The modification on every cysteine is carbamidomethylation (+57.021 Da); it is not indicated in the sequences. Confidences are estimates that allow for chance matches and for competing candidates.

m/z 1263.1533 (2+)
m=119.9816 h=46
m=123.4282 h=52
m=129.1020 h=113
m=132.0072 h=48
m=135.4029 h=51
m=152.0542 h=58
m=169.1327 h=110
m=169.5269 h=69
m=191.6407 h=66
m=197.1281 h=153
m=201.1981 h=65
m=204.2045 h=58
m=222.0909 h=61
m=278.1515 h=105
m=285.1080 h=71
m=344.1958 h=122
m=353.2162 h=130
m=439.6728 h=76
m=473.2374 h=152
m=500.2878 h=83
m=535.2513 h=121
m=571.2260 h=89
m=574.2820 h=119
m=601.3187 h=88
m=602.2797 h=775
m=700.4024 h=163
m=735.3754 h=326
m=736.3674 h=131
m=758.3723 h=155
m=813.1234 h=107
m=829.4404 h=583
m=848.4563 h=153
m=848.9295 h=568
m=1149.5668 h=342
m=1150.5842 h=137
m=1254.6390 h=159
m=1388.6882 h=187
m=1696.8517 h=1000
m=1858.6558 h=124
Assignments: 1696.85 is y15, 602.28 is PVFEE internal, 829.44 is b7, 848.93 is y15(2+), 1149.57 is y20(2+), 735.38 is y6, 1388.69 is y12, 700.40 is b6, 1254.64 is prec-17(2+), 197.13 is PV internal, 848.46 is y7, 473.24 is PVFE internal, 344.20 is PVF internal, 535.25 is y4, 129.10 is y1-18, 169.13 is PV-28 internal, 278.15 is y2
Top hit: VKPVFEEPPNPTNVEISLQQ(+0.98)MK
Probability correct: 0.45
Close rivals: VKPVFEEPPNPTNVEISLQ(+0.98)QMK (prob. 0.40)
Protein match: Tropomodulin-2 (TMOD2, Q9NZR1)
Location: 172-193

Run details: The sample derives from Homo sapiens. enzyme=trypsin. MS2 fragmentation method: HCD.